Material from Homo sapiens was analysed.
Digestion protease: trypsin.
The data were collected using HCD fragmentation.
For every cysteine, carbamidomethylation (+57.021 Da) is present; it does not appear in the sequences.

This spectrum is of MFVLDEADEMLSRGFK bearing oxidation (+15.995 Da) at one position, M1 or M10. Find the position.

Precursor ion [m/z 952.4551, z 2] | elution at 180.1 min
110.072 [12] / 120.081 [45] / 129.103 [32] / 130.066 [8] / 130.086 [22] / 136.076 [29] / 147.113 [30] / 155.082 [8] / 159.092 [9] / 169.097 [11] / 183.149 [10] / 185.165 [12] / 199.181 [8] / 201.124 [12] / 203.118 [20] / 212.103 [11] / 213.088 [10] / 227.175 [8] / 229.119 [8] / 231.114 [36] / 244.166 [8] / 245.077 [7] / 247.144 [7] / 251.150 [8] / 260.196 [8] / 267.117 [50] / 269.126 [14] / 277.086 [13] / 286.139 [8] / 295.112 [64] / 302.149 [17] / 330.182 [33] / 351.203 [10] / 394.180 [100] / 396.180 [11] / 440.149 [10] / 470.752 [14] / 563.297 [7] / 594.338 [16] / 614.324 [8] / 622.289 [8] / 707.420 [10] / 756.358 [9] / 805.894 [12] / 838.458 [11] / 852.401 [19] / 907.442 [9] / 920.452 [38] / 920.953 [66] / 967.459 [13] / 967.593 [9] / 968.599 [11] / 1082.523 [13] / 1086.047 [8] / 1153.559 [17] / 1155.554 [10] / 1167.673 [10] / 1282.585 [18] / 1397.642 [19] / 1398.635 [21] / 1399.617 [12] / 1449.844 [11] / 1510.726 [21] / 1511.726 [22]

The modification is located at M1, i.e. M[Oxidation]FVLDEADEMLSRGFK. b2 at 295.112, b3 at 394.180 and y13 at 1510.726 can be explained by M1 but not by M10.

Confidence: secure
Explained peaks:
120.081,imm(F)
129.103,y1-H2O
130.086,y1-NH3
147.113,y1
231.114,b2-CH4SO
267.117,a2
295.112,b2
330.182,b3-CH4SO
351.203,y3
394.180,b3
594.338,y5
622.289,b5
707.420,y6
838.458,y7
920.452,precursor-CH4SO++
920.953,precursor-CH4SO++ 13C
1082.523,y9
1153.559,y10
1397.642,y12
1398.635,y12 13C
1510.726,y13
1511.726,y13 13C